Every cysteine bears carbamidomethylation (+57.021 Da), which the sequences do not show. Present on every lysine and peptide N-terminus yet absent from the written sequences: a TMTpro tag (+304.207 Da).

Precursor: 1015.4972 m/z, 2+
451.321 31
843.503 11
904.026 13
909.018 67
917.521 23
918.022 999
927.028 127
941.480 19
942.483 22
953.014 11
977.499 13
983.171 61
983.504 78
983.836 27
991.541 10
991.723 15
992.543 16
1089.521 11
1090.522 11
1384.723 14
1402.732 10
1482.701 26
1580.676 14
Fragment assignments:
- y1+ +K, 451.321
- y6+, 1089.521
- b5+, 941.480
- y6-H3PO4+, 991.541
- b5-H3PO4+, 843.503
- b5+ iso1, 942.483
- y6+ iso1, 1090.522
Top candidate: VRVS(ph)DNELS(ph)DK
Assignment confidence: toss-up, 60%
Could also be: another sequence or form [toss-up, 40%]
Observed mass: 2028.980 Da

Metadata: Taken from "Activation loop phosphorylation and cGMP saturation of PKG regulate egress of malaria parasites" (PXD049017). The sample under study is from Plasmodium falciparum 3D7. Sample conditions: strain: 3D7; material: schizonts; treatment: compound 2 for 2 h then washout for 15 min; extract: phosphopeptides (SMOAC TiO2 and Fe-NTA), high pH reversed-phase fraction; tmt mix: PKG-GFP control, pkg T695A and pkg T695E lines (rapamycin treated), 3 biological x 2 technical replicates; fraction: 4. Enzyme used for proteolysis: trypsin. Measured on Orbitrap Eclipse (CID).